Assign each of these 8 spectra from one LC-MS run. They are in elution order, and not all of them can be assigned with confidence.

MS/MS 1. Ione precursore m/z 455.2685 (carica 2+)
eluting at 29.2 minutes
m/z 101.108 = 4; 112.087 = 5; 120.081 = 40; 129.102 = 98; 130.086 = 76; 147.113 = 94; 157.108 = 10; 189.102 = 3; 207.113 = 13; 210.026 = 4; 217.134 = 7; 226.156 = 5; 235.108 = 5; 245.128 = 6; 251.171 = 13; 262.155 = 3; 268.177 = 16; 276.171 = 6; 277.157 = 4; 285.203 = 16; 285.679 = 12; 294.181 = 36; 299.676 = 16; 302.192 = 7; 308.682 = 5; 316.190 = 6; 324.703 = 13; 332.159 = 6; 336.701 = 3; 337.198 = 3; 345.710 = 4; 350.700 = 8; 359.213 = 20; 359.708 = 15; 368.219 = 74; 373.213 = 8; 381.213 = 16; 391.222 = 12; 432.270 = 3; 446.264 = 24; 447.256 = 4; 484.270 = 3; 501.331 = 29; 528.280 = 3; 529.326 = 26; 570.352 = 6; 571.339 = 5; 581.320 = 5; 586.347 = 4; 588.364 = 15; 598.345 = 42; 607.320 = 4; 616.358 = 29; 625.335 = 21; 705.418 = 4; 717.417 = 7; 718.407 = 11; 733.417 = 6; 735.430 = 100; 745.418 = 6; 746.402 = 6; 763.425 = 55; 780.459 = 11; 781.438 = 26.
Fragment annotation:
- 147.113: y(1)
- 294.181: y(2)
- 381.213: y(3)
- 528.280: y(4)
- 625.335: y(5)
- 285.203: b(2)
- 529.326: b(4)
- 616.358: b(5)
- 308.682: b(5)(2+)
- 763.425: b(6)
- 129.102: y(1)-18
- 130.086: y(1)-17
- 276.171: y(2)-18
- 277.157: y(2)-17
- 607.320: y(5)-18
- 268.177: b(2)-17
- 598.345: b(5)-18
- 299.676: b(5)-18(2+)
- 745.418: b(6)-18
- 746.402: b(6)-17
- 373.213: b(6)-18(2+)
- 501.331: a(4)
- 588.364: a(5)
- 735.430: a(6)
- 446.264: parent-18(2+)
- 207.113: internal-FS-28
- 217.134: internal-PF-28
- 226.156: internal-KP
- 235.108: internal-FS
- 245.128: internal-PF
- 332.159: internal-PFS
- 101.108: imm. K
- 112.087: imm. R-17
- 120.081: imm. F
ID: RKPFSFK (secure)
Chemical formula: C44H68N12O9 | Intensity explained: 73%

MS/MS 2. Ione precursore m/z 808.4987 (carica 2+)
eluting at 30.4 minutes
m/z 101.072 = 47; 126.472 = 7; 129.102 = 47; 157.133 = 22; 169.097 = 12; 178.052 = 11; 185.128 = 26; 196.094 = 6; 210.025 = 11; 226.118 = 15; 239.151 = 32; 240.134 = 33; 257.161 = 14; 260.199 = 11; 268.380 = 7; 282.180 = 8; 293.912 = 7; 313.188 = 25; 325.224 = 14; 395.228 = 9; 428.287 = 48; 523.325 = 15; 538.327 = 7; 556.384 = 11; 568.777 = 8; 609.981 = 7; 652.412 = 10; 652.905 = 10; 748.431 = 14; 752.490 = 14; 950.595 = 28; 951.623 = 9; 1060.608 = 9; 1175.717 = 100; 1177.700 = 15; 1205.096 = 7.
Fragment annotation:
- 260.199: y(2)
- 428.287: y(4)
- 556.384: y(5)
- 752.490: y(7)
- 950.595: y(9)
- 1175.717: y(11)
- 652.412: y(12)(2+)
- 185.128: b(2)
- 313.188: b(3)
- 538.327: b(5)
- 1060.608: b(10)
- 129.102: y(1)-18
- 157.133: a(2)
- 169.097: internal-PA
- 226.118: internal-PQ
- 257.161: internal-QK
- 282.180: internal-PAI
- 325.224: internal-PVK
- 395.228: internal-PTPV
- 523.325: internal-PTPVK
- 101.072: imm. Q
ID: ALQKPQPTPVKPAIK (secure)
Chemical formula: C75H130N20O19 | Intensity explained: 73%

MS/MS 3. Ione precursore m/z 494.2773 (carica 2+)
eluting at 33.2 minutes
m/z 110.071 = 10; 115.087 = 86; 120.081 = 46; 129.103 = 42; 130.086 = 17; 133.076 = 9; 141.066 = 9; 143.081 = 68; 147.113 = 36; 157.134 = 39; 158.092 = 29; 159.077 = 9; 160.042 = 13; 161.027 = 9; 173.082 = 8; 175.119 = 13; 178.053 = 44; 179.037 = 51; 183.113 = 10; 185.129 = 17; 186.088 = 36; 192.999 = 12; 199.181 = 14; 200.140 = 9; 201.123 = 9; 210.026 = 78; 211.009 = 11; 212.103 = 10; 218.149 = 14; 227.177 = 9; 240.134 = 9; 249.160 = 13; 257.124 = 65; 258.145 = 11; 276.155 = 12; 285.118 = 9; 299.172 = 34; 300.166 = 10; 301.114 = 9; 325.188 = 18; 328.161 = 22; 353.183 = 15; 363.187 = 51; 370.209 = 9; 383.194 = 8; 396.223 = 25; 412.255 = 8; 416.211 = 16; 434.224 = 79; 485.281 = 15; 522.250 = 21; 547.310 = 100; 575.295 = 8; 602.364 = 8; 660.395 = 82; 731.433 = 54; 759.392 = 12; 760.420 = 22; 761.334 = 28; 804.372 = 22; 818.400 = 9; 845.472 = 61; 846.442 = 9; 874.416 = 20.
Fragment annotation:
- 147.113: y(1)
- 276.155: y(2)
- 363.187: y(3)
- 434.224: y(4)
- 547.310: y(5)
- 660.395: y(6)
- 731.433: y(7)
- 845.472: y(8)
- 143.081: b(2)
- 257.124: b(3)
- 328.161: b(4)
- 129.103: y(1)-18
- 130.086: y(1)-17
- 258.145: y(2)-18
- 416.211: y(4)-18
- 115.087: a(2)
- 300.166: a(4)
- 141.066: internal-AS-18
- 157.134: internal-AL-28
- 158.092: internal-AN-28
- 159.077: internal-AS
- 185.129: internal-AL
- 186.088: internal-AN
- 199.181: internal-LI-28
- 227.177: internal-LI
- 299.172: internal-NAL
- 370.209: internal-ANAL
- 412.255: internal-NALI
ID: AANALIASEK (secure)
Chemical formula: C42H74N12O15 | Intensity explained: 62%

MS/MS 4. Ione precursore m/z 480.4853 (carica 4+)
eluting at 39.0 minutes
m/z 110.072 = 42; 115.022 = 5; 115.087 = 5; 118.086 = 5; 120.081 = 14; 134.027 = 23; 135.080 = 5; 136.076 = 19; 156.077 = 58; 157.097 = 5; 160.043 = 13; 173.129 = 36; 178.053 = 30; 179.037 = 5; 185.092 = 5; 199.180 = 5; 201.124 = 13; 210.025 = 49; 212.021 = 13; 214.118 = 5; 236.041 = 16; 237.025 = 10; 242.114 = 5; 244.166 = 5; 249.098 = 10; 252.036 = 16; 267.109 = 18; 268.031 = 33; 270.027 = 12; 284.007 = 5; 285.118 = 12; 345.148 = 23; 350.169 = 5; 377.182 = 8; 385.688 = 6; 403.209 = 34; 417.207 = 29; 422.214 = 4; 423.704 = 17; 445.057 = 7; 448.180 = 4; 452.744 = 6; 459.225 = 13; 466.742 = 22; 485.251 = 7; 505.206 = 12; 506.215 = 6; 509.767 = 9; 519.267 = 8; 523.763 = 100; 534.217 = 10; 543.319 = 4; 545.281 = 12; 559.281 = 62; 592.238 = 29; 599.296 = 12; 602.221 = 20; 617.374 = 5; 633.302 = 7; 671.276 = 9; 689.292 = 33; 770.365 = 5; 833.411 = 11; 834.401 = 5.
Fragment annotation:
- 156.077: y(1)
- 285.118: y(2)
- 448.180: y(3)
- 505.206: y(4)
- 592.238: y(5)
- 689.292: y(6)
- 345.148: y(6)(2+)
- 201.124: b(2)
- 485.251: b(4)
- 599.296: b(5)
- 833.411: b(7)
- 417.207: b(7)(2+)
- 466.742: b(8)(2+)
- 523.763: b(9)(2+)
- 559.281: b(10)(2+)
- 267.109: y(2)-18
- 671.276: y(6)-18
- 173.129: a(2)
- 157.097: internal-PS-28
- 185.092: internal-PS
- 214.118: internal-VN
- 242.114: internal-PSG
- 422.214: internal-HVNA
- 519.267: internal-PHVNA
- 534.217: internal-PSGYE
- 110.072: imm. H
- 120.081: imm. F
- 136.076: imm. Y
ID: SLFHNPHVNALPSGYEH (secure)
Chemical formula: C87H123N25O25 | Intensity explained: 58%

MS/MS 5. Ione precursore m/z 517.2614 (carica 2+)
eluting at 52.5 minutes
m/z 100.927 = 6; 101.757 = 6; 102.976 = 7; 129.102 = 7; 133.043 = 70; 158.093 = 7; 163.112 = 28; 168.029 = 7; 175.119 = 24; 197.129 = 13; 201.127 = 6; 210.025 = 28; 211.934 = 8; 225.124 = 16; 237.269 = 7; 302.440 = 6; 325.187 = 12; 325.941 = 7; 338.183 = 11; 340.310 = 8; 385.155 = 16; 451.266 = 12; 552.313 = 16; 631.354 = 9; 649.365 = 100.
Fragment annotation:
- 175.119: y(1)
- 338.183: y(2)
- 451.266: y(3)
- 552.313: y(4)
- 649.365: y(5)
- 325.187: y(5)(2+)
- 225.124: b(2)
- 385.155: b(3)
- 158.093: y(1)-17
- 631.354: y(5)-18
- 197.129: a(2)
- 133.043: imm. C(cam)
ID: (pyro)-QLC(cam)PTLYR (secure)
Chemical formula: C46H72N12O13S | Intensity explained: 70%

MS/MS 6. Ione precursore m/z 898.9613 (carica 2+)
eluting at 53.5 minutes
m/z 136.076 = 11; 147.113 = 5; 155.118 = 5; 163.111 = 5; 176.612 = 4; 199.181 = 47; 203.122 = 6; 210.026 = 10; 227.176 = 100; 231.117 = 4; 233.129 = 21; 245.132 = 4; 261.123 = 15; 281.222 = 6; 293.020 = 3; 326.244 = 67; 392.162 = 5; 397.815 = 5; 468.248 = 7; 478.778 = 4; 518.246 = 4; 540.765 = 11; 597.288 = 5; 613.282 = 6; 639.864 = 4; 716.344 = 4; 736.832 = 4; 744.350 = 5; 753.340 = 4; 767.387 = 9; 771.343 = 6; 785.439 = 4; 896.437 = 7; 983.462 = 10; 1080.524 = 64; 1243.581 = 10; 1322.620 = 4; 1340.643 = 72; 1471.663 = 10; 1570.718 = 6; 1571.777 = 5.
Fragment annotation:
- 147.113: y(1)
- 468.248: y(4)
- 597.288: y(5)
- 767.387: y(7)
- 896.437: y(8)
- 983.462: y(9)
- 1080.524: y(10)
- 540.765: y(10)(2+)
- 1243.581: y(11)
- 1340.643: y(12)
- 1471.663: y(13)
- 1570.718: y(14)
- 227.176: b(2)
- 326.244: b(3)
- 613.282: y(11)-18(2+)
- 1322.620: y(12)-18
- 199.181: a(2)
- 203.122: internal-VM-28
- 231.117: internal-VM
- 233.129: internal-PY-28
- 261.123: internal-PY
- 392.162: internal-MPY
- 136.076: imm. Y
ID: IIVMPYPSEGLESAYK (favoured) / IIVMPYPSEGIESAYK (outside chance)
These differ only by I and L, which have the same mass.

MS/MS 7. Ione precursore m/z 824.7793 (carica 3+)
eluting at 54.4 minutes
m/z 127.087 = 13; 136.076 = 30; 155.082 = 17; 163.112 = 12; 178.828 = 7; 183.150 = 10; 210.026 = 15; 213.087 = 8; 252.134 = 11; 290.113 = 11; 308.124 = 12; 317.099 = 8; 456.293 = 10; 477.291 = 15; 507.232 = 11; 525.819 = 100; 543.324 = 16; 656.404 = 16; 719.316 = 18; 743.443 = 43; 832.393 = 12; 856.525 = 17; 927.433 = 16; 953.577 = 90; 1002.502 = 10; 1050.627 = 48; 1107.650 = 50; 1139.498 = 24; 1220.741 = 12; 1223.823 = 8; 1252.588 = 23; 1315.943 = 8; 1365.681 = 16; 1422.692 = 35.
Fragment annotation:
- 456.293: y(4)
- 543.324: y(5)
- 656.404: y(6)
- 743.443: y(7)
- 856.525: y(8)
- 953.577: y(9)
- 477.291: y(9)(2+)
- 1050.627: y(10)
- 525.819: y(10)(2+)
- 1107.650: y(11)
- 1220.741: y(12)
- 308.124: b(3)
- 927.433: b(9)
- 1139.498: b(11)
- 1252.588: b(12)
- 1365.681: b(13)
- 1422.692: b(14)
- 290.113: b(3)-18
- 127.087: internal-GP-28
- 155.082: internal-GP
- 213.087: internal-PD
- 252.134: internal-GPP
- 507.232: internal-PTHGN
- 136.076: imm. Y
ID: GSYLPTHGNPDLLGPPISLSPALR (secure)
Chemical formula: C112H178N30O33 | Intensity explained: 86%

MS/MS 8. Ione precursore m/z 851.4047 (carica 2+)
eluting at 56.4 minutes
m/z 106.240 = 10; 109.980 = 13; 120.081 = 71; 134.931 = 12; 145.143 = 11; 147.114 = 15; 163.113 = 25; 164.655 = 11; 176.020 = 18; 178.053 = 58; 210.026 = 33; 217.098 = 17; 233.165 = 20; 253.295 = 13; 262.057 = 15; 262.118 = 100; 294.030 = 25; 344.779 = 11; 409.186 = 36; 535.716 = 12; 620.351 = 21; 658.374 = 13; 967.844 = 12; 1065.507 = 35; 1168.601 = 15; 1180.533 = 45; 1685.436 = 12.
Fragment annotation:
- 147.114: y(1)
- 1065.507: y(10)
- 1180.533: y(11)
- 262.118: b(2)
- 409.186: b(3)
- 120.081: imm. F
ID: FNFLDGPC(cam)MTATLSK (probable)
Chemical formula: C75H116N18O23S2 | Intensity explained: 44%

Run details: enzyme=trypsin. The fragmentation method was HCD, and the measurements were made on Q Exactive.